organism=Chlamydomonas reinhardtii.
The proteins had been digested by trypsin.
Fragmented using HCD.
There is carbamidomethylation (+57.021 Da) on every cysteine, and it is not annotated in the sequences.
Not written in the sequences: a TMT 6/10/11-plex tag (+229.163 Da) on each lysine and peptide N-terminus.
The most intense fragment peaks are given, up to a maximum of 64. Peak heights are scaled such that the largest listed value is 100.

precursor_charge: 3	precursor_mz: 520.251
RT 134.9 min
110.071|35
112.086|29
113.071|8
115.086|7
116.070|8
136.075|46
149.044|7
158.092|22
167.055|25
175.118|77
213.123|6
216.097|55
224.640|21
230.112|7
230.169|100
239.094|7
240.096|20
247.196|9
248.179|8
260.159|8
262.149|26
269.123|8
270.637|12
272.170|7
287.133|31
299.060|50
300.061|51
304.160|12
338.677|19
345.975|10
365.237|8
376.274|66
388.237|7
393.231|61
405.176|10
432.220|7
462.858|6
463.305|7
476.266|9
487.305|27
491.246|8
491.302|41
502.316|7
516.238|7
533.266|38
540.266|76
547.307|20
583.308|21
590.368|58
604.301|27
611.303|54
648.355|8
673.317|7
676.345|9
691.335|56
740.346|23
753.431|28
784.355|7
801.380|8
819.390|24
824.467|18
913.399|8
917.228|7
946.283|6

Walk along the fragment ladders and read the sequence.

The precursor sits at m/z 520.251 with charge 3+, so the neutral mass is 1557.731 Da.

y ladder, read from the C-terminal end, beginning with water plus a proton (19.018):
y1 175.118: +156.100 = R
y2 304.160: +129.042 = E
y3 432.220: +128.060 = Q
y4 533.266: +101.046 = T
y5 604.301: +71.035 = A
y6 691.335: +87.034 = S
y7 819.390: +128.055 = Q
Final y -> MH+: 739.35 = an unread stretch

Here is the b series, read from the N-terminus and starting from a proton (1.007):
b1 393.231: +392.224 = Y with the terminal +229.16
b2 540.266: +147.035 = M(+15.99)
b3 611.303: +71.037 = A
b4 740.346: +129.043 = E

The matched peptide reads YM(ox)AEQSATQER and has a calculated mass of 1557.730 Da.

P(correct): 99%
Peak identities: immonium R-NH3 at 112.086; immonium Y at 136.075; y1-NH3 at 158.092; y1 at 175.118; int QS at 216.097; int TQ at 230.112; tag ion at 230.169; y2-NH3 at 287.133; y2 at 304.160; a1 at 365.237; b1 at 393.231; y3 at 432.220; b2-CH4SO at 476.266; y4-NH3 at 516.238; y4 at 533.266; b2 at 540.266; b3-CH4SO at 547.307; a3 at 583.308; y5 at 604.301; b3 at 611.303; y6-H2O at 673.317; b4-CH4SO at 676.345; y6 at 691.335; b4 at 740.346; y7-H2O at 801.380; y7 at 819.390